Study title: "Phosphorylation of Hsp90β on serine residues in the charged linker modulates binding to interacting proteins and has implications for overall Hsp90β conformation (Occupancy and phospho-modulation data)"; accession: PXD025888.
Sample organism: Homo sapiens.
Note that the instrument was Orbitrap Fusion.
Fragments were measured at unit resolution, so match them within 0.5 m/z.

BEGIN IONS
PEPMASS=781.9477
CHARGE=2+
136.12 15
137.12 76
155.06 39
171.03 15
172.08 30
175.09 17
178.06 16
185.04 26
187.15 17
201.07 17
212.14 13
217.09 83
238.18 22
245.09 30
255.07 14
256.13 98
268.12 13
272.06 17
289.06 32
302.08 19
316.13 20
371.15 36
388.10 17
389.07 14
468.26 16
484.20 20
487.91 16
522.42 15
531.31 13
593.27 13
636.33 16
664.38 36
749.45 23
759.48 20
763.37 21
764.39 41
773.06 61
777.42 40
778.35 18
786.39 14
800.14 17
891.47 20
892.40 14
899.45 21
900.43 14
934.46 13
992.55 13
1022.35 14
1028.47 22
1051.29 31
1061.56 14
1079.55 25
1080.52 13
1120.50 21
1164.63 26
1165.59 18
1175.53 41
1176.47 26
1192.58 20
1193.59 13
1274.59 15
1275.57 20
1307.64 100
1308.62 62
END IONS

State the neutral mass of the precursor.
1561.881 Da. Working: subtract the proton mass 1.00728 from the m/z, then multiply by 2.

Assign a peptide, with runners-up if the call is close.
R(+10)LTSPVINTSLDTK(+8)
Certainty: 0.99

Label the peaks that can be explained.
{"137.12": "y(1)-H2O", "155.06": "y(1)", "238.18": "y(2)-H2O", "256.13": "y(2)", "371.15": "y(3)", "468.26": "b(4)", "484.20": "y(4)", "636.33": "a(6)", "664.38": "b(6)", "749.45": "a(7)", "759.48": "b(7)-H2O", "773.06": "p-H2O 2+", "777.42": "b(7)", "778.35": "b(7) isotope", "786.39": "y(7)", "891.47": "b(8)", "892.40": "b(8) isotope", "899.45": "y(8)", "900.43": "y(8) isotope", "992.55": "b(9)", "1061.56": "b(10)-H2O", "1079.55": "b(10)", "1080.52": "b(10) isotope", "1164.63": "y(11)-H2O or a(11)", "1192.58": "b(11)", "1193.59": "b(11) isotope", "1307.64": "b(12)", "1308.62": "b(12) isotope"}

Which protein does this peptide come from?
Ankyrin repeat domain-containing protein 13A (ANKRD13A, Q8IZ07), residues 226 to 239.

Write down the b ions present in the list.
b4, b6, b7, b8, b9, b10, b11 and b12.

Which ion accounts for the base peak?
What appears at m/z 1307.64 is b(12), namely the first 12 residues (RLTSPVINTSLD), charge 1+.